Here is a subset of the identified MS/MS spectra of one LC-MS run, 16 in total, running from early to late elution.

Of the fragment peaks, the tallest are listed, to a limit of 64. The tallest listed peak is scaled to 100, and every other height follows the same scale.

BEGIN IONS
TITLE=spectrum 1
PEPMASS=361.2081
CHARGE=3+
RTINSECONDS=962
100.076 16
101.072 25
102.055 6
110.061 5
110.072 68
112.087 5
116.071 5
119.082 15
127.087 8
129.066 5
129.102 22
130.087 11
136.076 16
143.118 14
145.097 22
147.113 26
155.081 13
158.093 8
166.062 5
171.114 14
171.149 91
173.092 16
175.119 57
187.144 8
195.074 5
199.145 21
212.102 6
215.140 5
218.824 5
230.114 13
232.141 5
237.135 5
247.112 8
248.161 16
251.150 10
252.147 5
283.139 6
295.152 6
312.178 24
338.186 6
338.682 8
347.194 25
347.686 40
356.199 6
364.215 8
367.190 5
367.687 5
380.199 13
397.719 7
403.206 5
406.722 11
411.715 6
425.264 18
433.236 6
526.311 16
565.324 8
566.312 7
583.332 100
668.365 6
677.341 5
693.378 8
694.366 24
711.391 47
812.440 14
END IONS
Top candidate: VVATQGTLHR
Estimated confidence: 0.99
Alternatives: none
Peak identities: imm Q (101.072) | imm H (110.072) | imm R-17 (112.087) | internal VA-28 (143.118) | internal AT-28 (145.097) | internal AT-18 (155.081) | y1-17 (158.093) | internal VA (171.114) | a2 (171.149) | internal AT (173.092) | y1 (175.119) | internal TL-28 (187.144) | b2 (199.145) | internal TQ-18 (212.102) | internal TL (215.140) | internal TQ (230.114) | internal LH (251.150) | y2-17 (295.152) | y2 (312.178) | y6-18^2 (347.194) | y6-17^2 (347.686) | y6^2 (356.199) | y7-18^2 (397.719) | y7^2 (406.722) | y3 (425.264) | y8-18^2 (433.236) | y4 (526.311) | y5-18 (565.324) | y5 (583.332) | y6-18 (693.378) | y6-17 (694.366) | y6 (711.391) | y7 (812.440)

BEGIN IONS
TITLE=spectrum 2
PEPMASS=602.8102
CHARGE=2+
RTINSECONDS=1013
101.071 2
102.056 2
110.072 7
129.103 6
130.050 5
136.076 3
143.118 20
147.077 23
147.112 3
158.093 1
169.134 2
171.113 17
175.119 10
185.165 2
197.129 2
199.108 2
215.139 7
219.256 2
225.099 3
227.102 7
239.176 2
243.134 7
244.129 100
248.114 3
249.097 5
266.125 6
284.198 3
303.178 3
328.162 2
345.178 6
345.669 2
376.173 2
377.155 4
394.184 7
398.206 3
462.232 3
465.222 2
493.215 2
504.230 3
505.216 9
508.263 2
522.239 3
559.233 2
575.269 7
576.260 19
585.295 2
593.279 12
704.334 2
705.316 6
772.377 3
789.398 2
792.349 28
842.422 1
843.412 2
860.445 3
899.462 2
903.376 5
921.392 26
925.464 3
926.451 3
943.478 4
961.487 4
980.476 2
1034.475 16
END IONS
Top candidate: QHQQAPVATPQ
Estimated confidence: 0.99
Alternatives: none
Peak identities: a1 (101.071) | imm H (110.072) | y1-17 (130.050) | internal VA-28 (143.118) | y1 (147.077) | internal PV-28 (169.134) | internal VA (171.113) | internal PV (197.129) | internal TP (199.108) | y2-17 (227.102) | y2 (244.129) | b2-18 (248.114) | b2-17 (249.097) | b2 (266.125) | internal QQA (328.162) | y3 (345.178) | b6^2 (345.669) | b3-18 (376.173) | b3-17 (377.155) | b3 (394.184) | y4-18 (398.206) | internal HQQA (465.222) | b4-18 (504.230) | b4-17 (505.216) | b4 (522.239) | b5-18 (575.269) | b5 (593.279) | b7-17 (772.377) | b7 (789.398) | b8-18 (842.422) | b8-17 (843.412) | b8 (860.445) | b9-18 (943.478) | b9 (961.487)

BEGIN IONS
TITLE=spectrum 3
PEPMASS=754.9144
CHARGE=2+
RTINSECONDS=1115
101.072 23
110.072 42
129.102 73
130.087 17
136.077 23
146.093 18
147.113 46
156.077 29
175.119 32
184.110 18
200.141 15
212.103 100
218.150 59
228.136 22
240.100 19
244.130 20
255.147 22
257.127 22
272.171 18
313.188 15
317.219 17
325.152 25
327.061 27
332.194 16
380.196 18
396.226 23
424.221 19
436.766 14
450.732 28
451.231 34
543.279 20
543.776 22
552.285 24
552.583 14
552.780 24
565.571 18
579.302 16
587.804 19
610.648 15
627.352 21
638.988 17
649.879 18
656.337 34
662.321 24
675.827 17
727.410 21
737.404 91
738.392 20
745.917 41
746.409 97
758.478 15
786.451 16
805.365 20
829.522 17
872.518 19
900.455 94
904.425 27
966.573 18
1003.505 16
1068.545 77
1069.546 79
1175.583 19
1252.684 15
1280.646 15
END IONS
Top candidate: QQTGGAHAAVVTAVAK
Estimated confidence: 0.90
Alternatives: none
Peak identities: a1 (101.072) | imm H (110.072) | y1-18 (129.102) | y1-17 (130.087) | y1 (147.113) | y2-18 (200.141) | y2 (218.150) | b2-17 (240.100) | b2 (257.127) | y3 (317.219) | b12-18^2 (552.285) | b12-17^2 (552.780) | b13-18^2 (587.804) | y8 (758.478) | b9-17 (805.365) | y9 (829.522) | b10-17 (904.425) | y10 (966.573) | b11-17 (1003.505) | b13-17 (1175.583)

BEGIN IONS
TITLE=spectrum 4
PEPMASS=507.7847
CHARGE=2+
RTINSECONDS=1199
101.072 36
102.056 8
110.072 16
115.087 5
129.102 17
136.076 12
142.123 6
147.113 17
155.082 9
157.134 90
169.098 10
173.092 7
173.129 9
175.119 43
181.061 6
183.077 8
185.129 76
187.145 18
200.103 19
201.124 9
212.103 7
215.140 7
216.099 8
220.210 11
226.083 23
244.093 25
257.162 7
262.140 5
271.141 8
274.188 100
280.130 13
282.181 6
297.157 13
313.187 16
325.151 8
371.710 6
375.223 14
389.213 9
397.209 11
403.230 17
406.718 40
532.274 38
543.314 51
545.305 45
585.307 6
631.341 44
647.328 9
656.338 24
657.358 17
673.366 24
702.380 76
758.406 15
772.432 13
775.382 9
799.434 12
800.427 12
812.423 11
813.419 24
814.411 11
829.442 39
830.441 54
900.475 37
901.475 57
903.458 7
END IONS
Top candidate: IAQAVEEVR
Estimated confidence: 0.99
Alternatives: none
Peak identities: imm Q (101.072) | imm E (102.056) | a2 (157.134) | y1 (175.119) | b2 (185.129) | internal AQ (200.103) | y2-17 (257.162) | internal AQA (271.141) | y2 (274.188) | b3 (313.187) | y3 (403.230) | y7-18^2 (406.718) | y4 (532.274) | y5 (631.341) | y6 (702.380) | y7-18 (812.423) | y7 (830.441) | y8 (901.475)

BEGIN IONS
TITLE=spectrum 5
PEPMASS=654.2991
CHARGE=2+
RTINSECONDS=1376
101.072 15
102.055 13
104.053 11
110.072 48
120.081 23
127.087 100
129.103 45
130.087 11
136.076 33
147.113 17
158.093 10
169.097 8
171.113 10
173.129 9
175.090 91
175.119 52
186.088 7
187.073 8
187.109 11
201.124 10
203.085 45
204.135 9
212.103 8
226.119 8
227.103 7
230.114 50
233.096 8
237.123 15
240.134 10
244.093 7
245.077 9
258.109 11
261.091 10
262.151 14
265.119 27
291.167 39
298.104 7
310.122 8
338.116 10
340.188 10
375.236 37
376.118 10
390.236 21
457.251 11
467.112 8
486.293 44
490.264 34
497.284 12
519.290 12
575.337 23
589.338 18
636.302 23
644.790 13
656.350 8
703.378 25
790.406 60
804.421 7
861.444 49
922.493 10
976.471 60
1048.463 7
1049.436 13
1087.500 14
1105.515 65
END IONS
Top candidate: AMEDASNVDLSR
Estimated confidence: 0.99
Alternatives: none
Peak identities: imm E (102.055) | imm M (104.053) | y1-17 (158.093) | internal LS-28 (173.129) | a2 (175.090) | y1 (175.119) | internal DA (187.073) | internal LS (201.124) | b2 (203.085) | internal ME-28 (233.096) | internal ED (245.077) | internal ME (261.091) | y2 (262.151) | y3 (375.236) | internal MED (376.118) | y4 (490.264) | y5 (589.338) | y6 (703.378) | y7 (790.406) | y8 (861.444) | y9 (976.471) | y10-18 (1087.500) | y10 (1105.515)

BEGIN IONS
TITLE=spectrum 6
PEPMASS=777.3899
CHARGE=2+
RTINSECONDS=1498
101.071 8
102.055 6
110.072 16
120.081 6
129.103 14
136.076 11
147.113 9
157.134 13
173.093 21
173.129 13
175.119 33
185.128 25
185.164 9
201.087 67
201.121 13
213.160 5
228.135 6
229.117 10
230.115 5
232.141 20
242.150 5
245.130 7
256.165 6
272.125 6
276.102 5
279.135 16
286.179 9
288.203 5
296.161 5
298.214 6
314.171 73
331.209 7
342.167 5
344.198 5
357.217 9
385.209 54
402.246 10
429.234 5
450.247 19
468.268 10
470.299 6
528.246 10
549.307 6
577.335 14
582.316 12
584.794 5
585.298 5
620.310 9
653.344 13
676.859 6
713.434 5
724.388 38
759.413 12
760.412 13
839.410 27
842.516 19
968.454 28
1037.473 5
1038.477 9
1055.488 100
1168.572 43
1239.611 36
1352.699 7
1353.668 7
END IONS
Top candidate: AEIALSEDAANHVGR at M+1
Estimated confidence: 0.99
Alternatives: none
Peak identities: imm E (102.055) | imm H (110.072) | internal IA-28 (157.134) | a2 (173.093) | y1 (175.119) | internal IA (185.128) | b2 (201.087) | y2 (232.141) | a3 (286.179) | b3-18 (296.161) | internal IAL (298.214) | b3 (314.171) | y3 (331.209) | a4 (357.217) | b4 (385.209) | y4 (468.268) | y10^2 (528.246) | y5 (582.316) | y11^2 (584.794) | y11^2 isotope (585.298) | y12^2 (620.310) | y6 (653.344) | y7 (724.388) | y8 (839.410) | y9 (968.454) | y10-18 (1037.473) | y10-18 isotope (1038.477) | y10 (1055.488) | y11 (1168.572) | y12 (1239.611) | y13 (1352.699)

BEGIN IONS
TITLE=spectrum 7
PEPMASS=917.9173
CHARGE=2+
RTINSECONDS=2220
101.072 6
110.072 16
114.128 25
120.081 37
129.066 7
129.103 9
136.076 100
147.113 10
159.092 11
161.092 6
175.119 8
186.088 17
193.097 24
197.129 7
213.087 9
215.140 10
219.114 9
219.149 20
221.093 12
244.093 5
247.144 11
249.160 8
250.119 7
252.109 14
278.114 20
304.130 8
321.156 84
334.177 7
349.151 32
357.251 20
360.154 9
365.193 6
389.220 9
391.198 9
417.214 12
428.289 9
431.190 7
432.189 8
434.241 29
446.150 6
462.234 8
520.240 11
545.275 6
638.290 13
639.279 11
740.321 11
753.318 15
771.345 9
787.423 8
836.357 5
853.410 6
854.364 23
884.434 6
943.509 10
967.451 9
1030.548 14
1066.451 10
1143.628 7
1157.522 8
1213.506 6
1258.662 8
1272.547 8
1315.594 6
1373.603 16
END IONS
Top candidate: AGGYLTDGTDLHNPDFAA
Estimated confidence: 0.99
Alternatives: none
Peak identities: a2 (101.072) | imm H (110.072) | imm F (120.081) | b2 (129.066) | imm Y (136.076) | y2 (161.092) | b3 (186.088) | internal GGY (278.114) | a4 (321.156) | internal GYL (334.177) | b4 (349.151) | internal PDF (360.154) | internal LHN (365.193) | internal GGYL (391.198) | a5 (434.241) | b5 (462.234) | y5 (520.240) | b6-18 (545.275) | y7 (771.345) | y8 (884.434) | y11 (1157.522) | y12 (1272.547) | b13 (1315.594) | y13 (1373.603)

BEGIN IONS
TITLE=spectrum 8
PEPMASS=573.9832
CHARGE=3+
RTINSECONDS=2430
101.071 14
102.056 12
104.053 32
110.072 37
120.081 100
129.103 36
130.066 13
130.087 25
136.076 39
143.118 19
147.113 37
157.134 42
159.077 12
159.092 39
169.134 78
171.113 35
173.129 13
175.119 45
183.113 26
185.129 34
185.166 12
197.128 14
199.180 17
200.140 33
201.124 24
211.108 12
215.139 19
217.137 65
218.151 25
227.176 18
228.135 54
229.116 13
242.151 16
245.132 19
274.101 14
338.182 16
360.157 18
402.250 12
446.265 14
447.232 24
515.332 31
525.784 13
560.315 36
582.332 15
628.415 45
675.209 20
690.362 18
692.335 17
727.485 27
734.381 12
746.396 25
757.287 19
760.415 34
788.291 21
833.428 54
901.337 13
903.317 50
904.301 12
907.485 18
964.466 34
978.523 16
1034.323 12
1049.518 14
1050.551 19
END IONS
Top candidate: INLSELGPHADELLAK
Estimated confidence: 0.90
Alternatives: none
Peak identities: imm E (102.056) | imm H (110.072) | y1-18 (129.103) | y1-17 (130.087) | y1 (147.113) | a2 (200.140) | y2-17 (201.124) | b2-17 (211.108) | y2 (218.151) | b2 (228.135) | y10^2 (525.784) | y13^2 (690.362) | y10 (1050.551)

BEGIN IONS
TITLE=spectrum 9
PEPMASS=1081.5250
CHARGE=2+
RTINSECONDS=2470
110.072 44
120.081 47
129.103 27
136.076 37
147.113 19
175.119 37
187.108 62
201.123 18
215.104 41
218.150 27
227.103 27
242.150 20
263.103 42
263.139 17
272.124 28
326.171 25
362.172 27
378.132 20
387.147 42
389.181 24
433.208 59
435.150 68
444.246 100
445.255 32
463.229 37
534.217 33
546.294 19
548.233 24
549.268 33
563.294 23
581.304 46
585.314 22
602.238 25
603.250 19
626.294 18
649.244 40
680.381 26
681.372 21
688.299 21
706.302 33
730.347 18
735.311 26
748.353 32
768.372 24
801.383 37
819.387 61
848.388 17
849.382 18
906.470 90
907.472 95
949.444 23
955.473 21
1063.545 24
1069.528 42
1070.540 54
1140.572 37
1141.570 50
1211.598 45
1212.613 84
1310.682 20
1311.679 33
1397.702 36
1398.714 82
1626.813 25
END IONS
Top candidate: DVGDFDISVAAYPEVHPEAK at M+3
Estimated confidence: 0.99
Alternatives: none
Peak identities: imm H (110.072) | imm F (120.081) | y1-18 (129.103) | imm Y (136.076) | y1 (147.113) | a2 (187.108) | y2-17 (201.123) | b2 (215.104) | y2 (218.150) | internal VAA (242.150) | b3 (272.124) | internal PEV (326.171) | internal DFD (378.132) | b4 (387.147) | internal GDFD (435.150) | y4 (444.246) | internal PEVH (463.229) | b5 (534.217) | y5-18 (563.294) | y5 (581.304) | b6 (649.244) | y6 (680.381) | b16-18^2 (849.382) | y8 (906.470) | y8 isotope (907.472) | y9 (1069.528) | y9 isotope (1070.540) | y10 (1140.572) | y10 isotope (1141.570) | y11 (1211.598) | y12 (1310.682) | y12 isotope (1311.679) | y13 (1397.702) | y13 isotope (1398.714)

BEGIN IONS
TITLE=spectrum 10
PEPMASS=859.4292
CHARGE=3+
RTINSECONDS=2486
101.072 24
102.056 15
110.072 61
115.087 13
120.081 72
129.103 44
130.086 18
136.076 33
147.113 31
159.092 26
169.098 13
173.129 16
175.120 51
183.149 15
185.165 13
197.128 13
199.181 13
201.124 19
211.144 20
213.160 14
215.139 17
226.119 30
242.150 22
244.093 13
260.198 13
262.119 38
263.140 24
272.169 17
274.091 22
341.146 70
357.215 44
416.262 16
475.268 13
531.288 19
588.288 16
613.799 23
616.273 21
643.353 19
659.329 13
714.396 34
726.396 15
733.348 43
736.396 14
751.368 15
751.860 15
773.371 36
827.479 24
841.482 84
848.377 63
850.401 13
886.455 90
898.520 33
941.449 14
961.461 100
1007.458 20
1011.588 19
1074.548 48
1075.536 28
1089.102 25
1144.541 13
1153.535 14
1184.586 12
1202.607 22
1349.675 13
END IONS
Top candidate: AHHLEANLPQDFQILDSDDQLR at M+1
Estimated confidence: 0.99
Alternatives: none
Peak identities: imm Q (101.072) | imm E (102.056) | imm H (110.072) | imm F (120.081) | y1 (175.120) | internal LP-28 (183.149) | internal LP (211.144) | internal PQ (226.119) | internal QI (242.150) | internal QD (244.093) | internal PQD (341.146) | y3 (416.262) | y4 (531.288) | b5 (588.288) | b11^2 (613.799) | internal PQDFQ (616.273) | b6 (659.329) | y6 (733.348) | b13^2 (751.368) | b7 (773.371) | y7 (848.377) | b8 (886.455) | y8 (961.461) | y9 (1074.548) | b20^2 (1144.541) | y10-18 (1184.586) | y10 (1202.607) | y11 (1349.675)

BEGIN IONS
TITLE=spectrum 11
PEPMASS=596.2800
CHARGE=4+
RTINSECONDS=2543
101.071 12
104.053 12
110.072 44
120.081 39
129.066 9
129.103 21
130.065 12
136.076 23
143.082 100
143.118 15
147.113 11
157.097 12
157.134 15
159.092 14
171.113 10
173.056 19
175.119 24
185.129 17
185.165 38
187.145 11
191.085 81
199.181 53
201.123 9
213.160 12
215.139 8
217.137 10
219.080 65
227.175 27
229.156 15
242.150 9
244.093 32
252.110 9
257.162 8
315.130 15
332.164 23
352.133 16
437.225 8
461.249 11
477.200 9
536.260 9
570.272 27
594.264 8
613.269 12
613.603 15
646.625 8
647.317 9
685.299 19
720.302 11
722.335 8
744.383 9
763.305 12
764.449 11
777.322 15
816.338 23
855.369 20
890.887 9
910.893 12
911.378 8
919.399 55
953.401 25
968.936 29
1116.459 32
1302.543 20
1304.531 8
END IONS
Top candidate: SMIIVGAGVNHWYHMDMTYR at M+1
Estimated confidence: 0.99
Alternatives: none
Peak identities: internal GA-28 (101.071) | imm M (104.053) | imm H (110.072) | internal GA (129.066) | internal VG-28 (129.103) | imm Y (136.076) | internal VG (157.097) | imm W (159.092) | y1 (175.119) | internal IV-28 (185.165) | a2 (191.085) | internal II-28 (199.181) | internal IV (213.160) | b2 (219.080) | internal II (227.175) | internal NH (252.110) | b3 (332.164) | y7^2 (477.200) | y4 (570.272) | y14^3 (594.264) | y15^3 (613.269) | y15^3 isotope (613.603) | y5 (685.299) | y10^2 (720.302) | y11^2 (777.322) | y6 (816.338) | y13^2 (855.369) | y14^2 (890.887) | y15-17^2 (910.893) | y15^2 (919.399) | y7 (953.401) | y16^2 (968.936) | y8 (1116.459) | y9 (1302.543)

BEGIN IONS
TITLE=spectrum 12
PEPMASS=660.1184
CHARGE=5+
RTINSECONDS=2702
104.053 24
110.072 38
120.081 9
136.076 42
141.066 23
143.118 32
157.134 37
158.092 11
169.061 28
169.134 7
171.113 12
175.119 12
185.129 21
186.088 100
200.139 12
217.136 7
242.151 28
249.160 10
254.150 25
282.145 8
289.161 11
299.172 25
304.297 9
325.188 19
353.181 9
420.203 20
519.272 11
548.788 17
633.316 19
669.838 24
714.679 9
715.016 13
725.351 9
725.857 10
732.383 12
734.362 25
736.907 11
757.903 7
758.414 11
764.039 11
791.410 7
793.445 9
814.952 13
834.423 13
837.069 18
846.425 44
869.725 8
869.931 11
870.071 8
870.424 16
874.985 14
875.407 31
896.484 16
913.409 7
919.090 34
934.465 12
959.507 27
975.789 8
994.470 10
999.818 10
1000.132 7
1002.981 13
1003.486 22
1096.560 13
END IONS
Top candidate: ANLAGLMDGYFHHEASIEGGQHLNVNVMNR at M+2
Estimated confidence: 0.99
Alternatives: none
Peak identities: imm M (104.053) | imm H (110.072) | imm F (120.081) | imm Y (136.076) | internal GL-28 (143.118) | internal LA-28 (157.134) | a2 (158.092) | b2-17 (169.061) | internal GL (171.113) | y1 (175.119) | internal LA (185.129) | b2 (186.088) | internal LAG (242.151) | b3-17 (282.145) | y2 (289.161) | b3 (299.172) | b4-17 (353.181) | y3 (420.203) | y4 (519.272) | y9^2 (548.788) | y5 (633.316) | y12^2 (669.838) | y19^3 (714.679) | y19^3 isotope (715.016) | y13-18^2 (725.351) | y13-18^2 isotope (725.857) | y6 (732.383) | y13^2 (734.362) | y15^2 (834.423) | y22^3 (837.069) | y7 (846.425) | y16^2 (869.931) | y23^3 (875.407) | y24^3 (919.090) | y17^2 (934.465) | y8 (959.507) | y26^3 (975.789) | y18-17^2 (994.470) | y18^2 (1002.981) | y18^2 isotope (1003.486) | y9 (1096.560)

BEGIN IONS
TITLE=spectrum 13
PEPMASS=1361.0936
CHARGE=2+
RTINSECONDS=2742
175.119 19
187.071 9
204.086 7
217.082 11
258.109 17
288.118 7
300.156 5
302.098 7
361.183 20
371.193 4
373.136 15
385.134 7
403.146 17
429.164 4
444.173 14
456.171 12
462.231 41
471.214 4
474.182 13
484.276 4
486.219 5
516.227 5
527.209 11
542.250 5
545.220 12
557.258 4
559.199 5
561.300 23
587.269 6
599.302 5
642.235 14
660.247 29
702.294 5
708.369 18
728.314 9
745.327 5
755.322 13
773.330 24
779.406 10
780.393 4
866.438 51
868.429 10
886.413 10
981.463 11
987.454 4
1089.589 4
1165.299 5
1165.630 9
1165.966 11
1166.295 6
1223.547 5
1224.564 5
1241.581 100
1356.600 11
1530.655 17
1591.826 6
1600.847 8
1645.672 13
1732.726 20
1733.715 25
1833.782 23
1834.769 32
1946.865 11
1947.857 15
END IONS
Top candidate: TDADAADLLTSDC[Propionamide]DPYDSAFVTGER at M+2
Estimated confidence: 0.99
Alternatives: none
Peak identities: y1 (175.119) | internal DA (187.071) | b2 (217.082) | internal ADA (258.109) | b3 (288.118) | internal ADL (300.156) | internal DAD (302.098) | y3 (361.183) | internal AADL (371.193) | internal DADA (373.136) | b4-18 (385.134) | b4 (403.146) | b5-18 (456.171) | y4 (462.231) | b5 (474.182) | b6-18 (527.209) | b6 (545.220) | y5 (561.300) | b7-18 (642.235) | b7 (660.247) | y6 (708.369) | b8-18 (755.322) | b8 (773.330) | y7 (779.406) | y8 (866.438) | b9 (886.413) | y9 (981.463) | b10 (987.454) | y11-17 (1224.564) | y11 (1241.581) | y12 (1356.600) | y13 (1530.655) | y14 (1645.672) | y15 (1732.726) | y15 isotope (1733.715)

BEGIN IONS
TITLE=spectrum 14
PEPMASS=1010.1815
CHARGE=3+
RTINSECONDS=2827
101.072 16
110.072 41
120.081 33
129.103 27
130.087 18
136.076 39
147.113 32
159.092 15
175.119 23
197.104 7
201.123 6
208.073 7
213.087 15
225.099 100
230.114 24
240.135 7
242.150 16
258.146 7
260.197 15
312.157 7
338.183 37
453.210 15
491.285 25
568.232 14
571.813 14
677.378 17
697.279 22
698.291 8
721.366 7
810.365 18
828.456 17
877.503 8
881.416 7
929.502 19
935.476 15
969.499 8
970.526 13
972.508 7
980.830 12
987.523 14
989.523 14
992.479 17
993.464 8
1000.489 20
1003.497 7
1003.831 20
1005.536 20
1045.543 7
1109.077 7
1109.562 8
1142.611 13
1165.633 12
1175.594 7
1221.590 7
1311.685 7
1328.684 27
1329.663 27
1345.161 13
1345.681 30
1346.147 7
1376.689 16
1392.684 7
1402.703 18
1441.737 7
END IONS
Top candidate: SHIDDELKDYLQQLGEHQTVSVGSSLK at M+2
Estimated confidence: 0.99
Alternatives: none
Peak identities: imm Q (101.072) | imm H (110.072) | y1-18 (129.103) | y1-17 (130.087) | imm Y (136.076) | y1 (147.113) | a2 (197.104) | internal TV (201.123) | b2 (225.099) | internal QT (230.114) | internal LQ (242.150) | y2 (260.197) | b3 (338.183) | b4 (453.210) | y5 (491.285) | b5 (568.232) | y11^2 (571.813) | y7 (677.378) | b6 (697.279) | b7 (810.365) | y9 (877.503) | y18^2 (987.523) | precursor-18^3 (1003.497) | precursor-17^3 (1003.831) | y20^2 (1109.077) | y11 (1142.611) | y21^2 (1165.633) | y13 (1328.684) | y24^2 (1345.161) | y25-18^2 (1392.684)

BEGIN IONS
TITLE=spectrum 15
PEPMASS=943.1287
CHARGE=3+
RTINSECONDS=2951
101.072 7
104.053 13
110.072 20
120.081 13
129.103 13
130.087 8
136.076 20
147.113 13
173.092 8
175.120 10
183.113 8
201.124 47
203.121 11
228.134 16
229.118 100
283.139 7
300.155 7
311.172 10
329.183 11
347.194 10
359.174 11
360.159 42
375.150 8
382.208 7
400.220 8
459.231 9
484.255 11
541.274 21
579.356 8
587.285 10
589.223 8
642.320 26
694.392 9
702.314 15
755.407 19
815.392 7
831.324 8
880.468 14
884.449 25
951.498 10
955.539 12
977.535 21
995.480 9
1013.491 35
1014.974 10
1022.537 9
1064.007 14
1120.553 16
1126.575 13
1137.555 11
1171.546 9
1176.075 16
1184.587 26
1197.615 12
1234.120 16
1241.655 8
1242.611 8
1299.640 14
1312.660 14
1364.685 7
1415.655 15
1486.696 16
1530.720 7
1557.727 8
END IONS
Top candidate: VEMVQIVRPEDSMDALEELTGHAEK at M+1
Estimated confidence: 0.99
Alternatives: none
Peak identities: imm Q (101.072) | imm M (104.053) | imm H (110.072) | y1-18 (129.103) | y1-17 (130.087) | y1 (147.113) | a2 (201.124) | internal VQ (228.134) | b2 (229.118) | internal DAL (300.155) | y3-18 (329.183) | y3 (347.194) | internal MVQ (359.174) | b3 (360.159) | b4 (459.231) | y4 (484.255) | y5 (541.274) | b5 (587.285) | y6 (642.320) | y7 (755.407) | b14^2 (815.392) | y8 (884.449) | b8 (955.539) | y9-18 (995.480) | y9 (1013.491) | y19^2 (1064.007) | y20^2 (1120.553) | y10 (1126.575) | y21-17^2 (1176.075) | y21^2 (1184.587) | y11 (1197.615) | y22^2 (1234.120) | y23^2 (1299.640) | y12 (1312.660) | y14 (1530.720)

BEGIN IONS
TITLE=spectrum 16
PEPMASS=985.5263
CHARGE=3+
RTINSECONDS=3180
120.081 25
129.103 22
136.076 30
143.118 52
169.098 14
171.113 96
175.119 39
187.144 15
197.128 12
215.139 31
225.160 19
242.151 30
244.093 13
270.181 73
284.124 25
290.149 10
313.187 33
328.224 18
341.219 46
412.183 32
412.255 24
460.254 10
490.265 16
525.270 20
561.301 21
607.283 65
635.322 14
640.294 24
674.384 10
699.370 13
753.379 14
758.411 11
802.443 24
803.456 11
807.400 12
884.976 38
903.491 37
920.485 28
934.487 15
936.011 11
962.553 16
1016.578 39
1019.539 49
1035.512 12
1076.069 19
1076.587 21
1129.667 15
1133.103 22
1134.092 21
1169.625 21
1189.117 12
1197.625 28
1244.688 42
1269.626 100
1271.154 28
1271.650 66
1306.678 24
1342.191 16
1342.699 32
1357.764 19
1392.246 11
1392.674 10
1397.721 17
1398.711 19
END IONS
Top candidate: AVVAAFENLGLLDEIKPHDLTVPYGDR at M+2
Estimated confidence: 0.99
Alternatives: none
Peak identities: imm F (120.081) | imm Y (136.076) | a2 (143.118) | b2 (171.113) | y1 (175.119) | internal LT-28 (187.144) | internal VP (197.128) | internal LT (215.139) | internal VAA (242.151) | internal EN (244.093) | b3 (270.181) | y2 (290.149) | b4 (341.219) | b5 (412.255) | y5 (607.283) | y11^2 (635.322) | y12^2 (699.370) | y7 (807.400) | y8 (920.485) | y16^2 (934.487) | y18^2 (1019.539) | y9 (1035.512) | y19^2 (1076.069) | y20^2 (1133.103) | y21-17^2 (1189.117) | y21^2 (1197.625) | y11 (1269.626) | y22^2 (1271.154) | y22^2 isotope (1271.650) | y23^2 (1306.678) | y24^2 (1342.191) | y24^2 isotope (1342.699) | y12 (1397.721)

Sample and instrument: Protease for the digest: trypsin. What were the spectra measured on? Q Exactive.